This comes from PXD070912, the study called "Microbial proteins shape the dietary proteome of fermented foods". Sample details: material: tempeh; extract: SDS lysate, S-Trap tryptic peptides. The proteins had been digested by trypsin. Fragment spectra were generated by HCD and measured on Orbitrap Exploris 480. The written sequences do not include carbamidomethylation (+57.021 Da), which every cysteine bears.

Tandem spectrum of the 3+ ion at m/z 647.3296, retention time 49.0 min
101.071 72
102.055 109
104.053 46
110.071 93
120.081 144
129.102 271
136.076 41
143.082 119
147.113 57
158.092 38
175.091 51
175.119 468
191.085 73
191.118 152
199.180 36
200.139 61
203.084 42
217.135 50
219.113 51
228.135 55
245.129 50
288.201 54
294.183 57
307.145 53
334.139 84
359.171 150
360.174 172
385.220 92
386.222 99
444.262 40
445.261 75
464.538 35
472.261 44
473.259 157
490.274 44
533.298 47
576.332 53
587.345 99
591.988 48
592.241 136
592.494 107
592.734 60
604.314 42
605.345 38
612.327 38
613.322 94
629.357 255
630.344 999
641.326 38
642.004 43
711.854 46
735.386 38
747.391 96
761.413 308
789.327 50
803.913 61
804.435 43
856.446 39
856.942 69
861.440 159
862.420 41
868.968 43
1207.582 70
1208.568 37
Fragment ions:
* 147.11 = y1
* 294.18 = y2
* 1207.58 = y12
* 711.85 = y14++
* 747.39 = y15++
* 803.91 = y16++
* 861.44 = y17++
* 219.11 = b2
* 334.14 = b3
* 129.10 = y1-H2O
* 191.12 = a2
* 641.33 = parent-H2O+++
* 102.06 = immonium E
* 120.08 = immonium F
Hits:
* AFDLASKPEGAGSATKDFK | high, 90%
PTMs: none
Formula: C86H134N22O29
Calculated mass: 1938.9687 Da
Bond coverage: 7 of 18